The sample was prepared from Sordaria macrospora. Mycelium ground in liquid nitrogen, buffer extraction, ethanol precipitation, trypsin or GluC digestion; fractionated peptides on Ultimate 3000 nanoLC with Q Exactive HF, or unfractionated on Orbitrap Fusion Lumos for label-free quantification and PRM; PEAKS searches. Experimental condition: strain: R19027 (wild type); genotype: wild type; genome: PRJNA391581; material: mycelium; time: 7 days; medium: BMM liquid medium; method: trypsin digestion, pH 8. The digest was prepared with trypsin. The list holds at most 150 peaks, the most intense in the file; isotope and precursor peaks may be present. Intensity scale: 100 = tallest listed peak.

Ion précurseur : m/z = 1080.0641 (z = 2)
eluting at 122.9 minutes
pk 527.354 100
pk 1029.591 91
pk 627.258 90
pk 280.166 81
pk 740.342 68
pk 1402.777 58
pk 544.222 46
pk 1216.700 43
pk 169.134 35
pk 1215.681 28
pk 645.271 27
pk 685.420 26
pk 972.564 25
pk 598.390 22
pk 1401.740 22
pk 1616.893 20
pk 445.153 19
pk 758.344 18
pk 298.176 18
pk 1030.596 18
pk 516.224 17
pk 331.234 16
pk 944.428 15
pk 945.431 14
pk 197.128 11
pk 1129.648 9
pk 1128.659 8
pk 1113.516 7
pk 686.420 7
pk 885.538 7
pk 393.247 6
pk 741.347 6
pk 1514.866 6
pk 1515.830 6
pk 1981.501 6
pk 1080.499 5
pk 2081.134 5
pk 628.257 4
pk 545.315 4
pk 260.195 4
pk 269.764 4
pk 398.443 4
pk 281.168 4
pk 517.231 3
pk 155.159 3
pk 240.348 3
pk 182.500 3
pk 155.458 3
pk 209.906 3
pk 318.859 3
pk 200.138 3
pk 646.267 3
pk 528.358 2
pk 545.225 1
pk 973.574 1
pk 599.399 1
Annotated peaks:
260.195	y2 +LK
331.234	y3 +A
527.354	y5 +PV
598.390	y6 +A
685.420	y7 +S
885.538	y9 +TV
972.564	y10 +S
1029.591	y11 +G
1128.659	y12 +V
1215.681	y13 +S
1514.866	y15 +LW
445.153	b4
544.222	b5 +V
645.271	b6 +T
758.344	b7 +L
944.428	b8 +W
627.258	b6-H2O
740.342	b7-H2O
516.224	a5
169.134	int(PV-CO)
197.128	int(PV)
280.166	int(PVT-H2O)
298.176	int(PVT)
281.168	int(PVT-H2O) iso1
517.231	a5 iso1
528.358	y5 iso1
545.225	b5 iso1
599.399	y6 iso1
628.257	b6-H2O iso1
686.420	y7 iso1
741.347	b7-H2O iso1
945.431	b8 iso1
973.574	y10 iso1
1030.596	y11 iso1
Ranked matches: {"C(+39.99)GFPVTLWSVGSTVSAPVALK": "moderate, 70%"}
Observed mass: 2158.114 Da